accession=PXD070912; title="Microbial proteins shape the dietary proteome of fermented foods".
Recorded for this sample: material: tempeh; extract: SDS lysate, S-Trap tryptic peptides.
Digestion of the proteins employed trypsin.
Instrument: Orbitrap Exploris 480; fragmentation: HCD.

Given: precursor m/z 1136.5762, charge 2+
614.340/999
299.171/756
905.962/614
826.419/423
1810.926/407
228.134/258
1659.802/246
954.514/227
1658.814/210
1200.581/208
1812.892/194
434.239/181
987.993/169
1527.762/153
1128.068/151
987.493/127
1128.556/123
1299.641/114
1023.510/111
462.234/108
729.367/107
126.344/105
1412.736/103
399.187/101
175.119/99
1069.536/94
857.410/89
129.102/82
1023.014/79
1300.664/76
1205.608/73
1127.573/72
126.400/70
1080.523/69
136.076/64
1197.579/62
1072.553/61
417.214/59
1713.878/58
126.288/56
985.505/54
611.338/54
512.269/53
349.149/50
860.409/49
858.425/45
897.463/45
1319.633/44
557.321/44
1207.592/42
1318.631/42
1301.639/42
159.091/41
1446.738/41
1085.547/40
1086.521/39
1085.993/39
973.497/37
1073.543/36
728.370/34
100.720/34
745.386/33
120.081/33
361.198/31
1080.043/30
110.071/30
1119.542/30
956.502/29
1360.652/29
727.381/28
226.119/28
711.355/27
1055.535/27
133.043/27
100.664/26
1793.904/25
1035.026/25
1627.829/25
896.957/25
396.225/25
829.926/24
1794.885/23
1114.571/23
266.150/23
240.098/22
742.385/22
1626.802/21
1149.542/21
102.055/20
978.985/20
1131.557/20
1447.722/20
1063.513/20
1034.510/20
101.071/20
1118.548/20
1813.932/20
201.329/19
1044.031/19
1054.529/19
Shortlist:
  INAYPSVDLVMDKPN(deam)GPVWR (0.99)
Molecular formula: C103H158N26O30S; Monoisotopic mass: 2271.1358 Da; Precursor error: +0.9 ppm; Explained intensity: 76%; Residues whose order the peaks leave open: S6-V7
Assigned peaks: 136.08 -> Y immonium | 159.09 -> W immonium | 175.12 -> y1+ | 228.13 -> b2+ | 299.17 -> b3+ | 349.15 -> int(NAY) | 361.20 -> y2+ | 399.19 -> int(PSVD) | 434.24 -> a4+ | 462.23 -> b4+ | 512.27 -> int(PSVDL) | 557.32 -> y4+ | 611.34 -> int(PSVDLV) | 614.34 -> y5+ | 727.38 -> b7-H2O+ | 729.37 -> y6+ | 745.39 -> b7+ | 826.42 -> y7+ | 858.43 -> b16++ | 860.41 -> b8+ | 896.96 -> y16-H2O++ | 897.46 -> y16-H2O++ 13C | 905.96 -> y16++ | 954.51 -> y8+ | 973.50 -> b9+ | 978.99 -> y17-NH3++ | 987.49 -> y17++ | 987.99 -> y17++ 13C | 1023.01 -> y18++ | 1023.51 -> y18++ 13C | 1055.54 -> b10-NH3+ | 1069.54 -> y9+ | 1080.04 -> y19++ | 1127.57 -> p-H2O++ | 1128.07 -> p-NH3++ | 1200.58 -> y10+ | 1299.64 -> y11+ | 1318.63 -> b12+ | 1319.63 -> b12+ 13C | 1412.74 -> y12+ | 1446.74 -> b13+ | 1527.76 -> y13+ | 1658.81 -> b15+ | 1713.88 -> y15+ | 1793.90 -> y16-NH3+ | 1794.89 -> b17-H2O+ | 1810.93 -> y16+ | 1812.89 -> b17+